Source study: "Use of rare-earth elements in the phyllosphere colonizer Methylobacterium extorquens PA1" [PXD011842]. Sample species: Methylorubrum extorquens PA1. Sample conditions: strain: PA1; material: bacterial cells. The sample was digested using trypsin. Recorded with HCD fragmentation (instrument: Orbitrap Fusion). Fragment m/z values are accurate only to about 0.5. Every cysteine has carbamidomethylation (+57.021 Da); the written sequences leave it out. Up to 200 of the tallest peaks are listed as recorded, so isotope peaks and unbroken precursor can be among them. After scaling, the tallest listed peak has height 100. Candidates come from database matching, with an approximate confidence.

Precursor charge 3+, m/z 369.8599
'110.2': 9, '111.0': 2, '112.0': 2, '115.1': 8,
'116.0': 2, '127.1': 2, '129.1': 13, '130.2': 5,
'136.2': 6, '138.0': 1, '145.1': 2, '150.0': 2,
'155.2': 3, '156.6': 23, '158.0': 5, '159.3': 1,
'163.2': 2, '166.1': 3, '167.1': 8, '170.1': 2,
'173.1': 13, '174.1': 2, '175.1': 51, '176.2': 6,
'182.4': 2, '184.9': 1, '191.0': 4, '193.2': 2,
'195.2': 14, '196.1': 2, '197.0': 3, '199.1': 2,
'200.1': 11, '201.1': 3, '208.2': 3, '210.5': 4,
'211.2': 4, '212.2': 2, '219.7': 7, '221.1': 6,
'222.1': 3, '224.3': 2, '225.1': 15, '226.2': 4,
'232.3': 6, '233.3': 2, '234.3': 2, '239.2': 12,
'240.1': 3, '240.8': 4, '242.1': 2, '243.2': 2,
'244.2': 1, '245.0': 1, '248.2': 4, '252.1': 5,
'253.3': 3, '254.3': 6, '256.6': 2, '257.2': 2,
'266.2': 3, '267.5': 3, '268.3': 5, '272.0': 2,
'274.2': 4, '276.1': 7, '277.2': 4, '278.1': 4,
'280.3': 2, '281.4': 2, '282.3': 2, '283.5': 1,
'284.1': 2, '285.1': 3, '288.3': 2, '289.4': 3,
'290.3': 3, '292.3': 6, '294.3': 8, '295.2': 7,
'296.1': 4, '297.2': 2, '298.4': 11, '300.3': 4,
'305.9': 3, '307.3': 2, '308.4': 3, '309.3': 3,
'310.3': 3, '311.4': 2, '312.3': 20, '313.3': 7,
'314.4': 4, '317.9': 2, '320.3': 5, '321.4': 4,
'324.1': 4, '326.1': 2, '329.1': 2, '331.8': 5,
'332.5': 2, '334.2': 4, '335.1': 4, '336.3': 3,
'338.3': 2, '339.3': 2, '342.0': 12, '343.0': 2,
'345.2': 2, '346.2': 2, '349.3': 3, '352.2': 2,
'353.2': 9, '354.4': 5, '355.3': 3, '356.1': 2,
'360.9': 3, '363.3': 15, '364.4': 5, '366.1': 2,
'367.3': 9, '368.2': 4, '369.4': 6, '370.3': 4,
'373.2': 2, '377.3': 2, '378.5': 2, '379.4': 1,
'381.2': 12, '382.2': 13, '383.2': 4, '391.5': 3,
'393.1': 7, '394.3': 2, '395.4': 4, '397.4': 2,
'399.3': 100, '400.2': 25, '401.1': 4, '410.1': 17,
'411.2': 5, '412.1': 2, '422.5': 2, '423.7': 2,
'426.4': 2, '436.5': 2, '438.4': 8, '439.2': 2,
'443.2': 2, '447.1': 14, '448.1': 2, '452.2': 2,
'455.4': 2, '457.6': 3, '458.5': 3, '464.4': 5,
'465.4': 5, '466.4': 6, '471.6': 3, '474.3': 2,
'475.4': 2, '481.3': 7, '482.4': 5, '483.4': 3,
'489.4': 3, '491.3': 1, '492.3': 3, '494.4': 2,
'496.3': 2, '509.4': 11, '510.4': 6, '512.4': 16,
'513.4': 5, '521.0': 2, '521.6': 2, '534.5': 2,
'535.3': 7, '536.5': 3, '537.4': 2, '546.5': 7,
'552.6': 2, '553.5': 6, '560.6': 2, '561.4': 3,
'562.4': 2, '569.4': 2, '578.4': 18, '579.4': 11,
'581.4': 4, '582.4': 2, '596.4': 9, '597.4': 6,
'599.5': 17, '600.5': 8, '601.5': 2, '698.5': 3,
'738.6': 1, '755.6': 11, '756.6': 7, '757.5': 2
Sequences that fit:
1) [Carbamyl]-ATHGVSISHR [fairly confident]
Modified residues: carbamylation on the N-terminus; Precursor error: -0.2 ppm; Intensity explained: 34%; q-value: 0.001; Measured neutral mass: 1106.558 Da; Order taken from the database: none
Peak annotations:
399.3  y3
175.1  y1
400.2  y3 M+1
312.3  y2
578.4  b6-H2O
599.5  y5
410.1  b4
512.4  y4
447.1  y8^2
382.2  y3-NH3 or a4
755.6  y7
509.4  b5
110.2  imm. H
596.4  b6
353.2  b3
600.5  y5 M+1
115.1  b1
513.4  y4 M+1
411.2  b4 M+1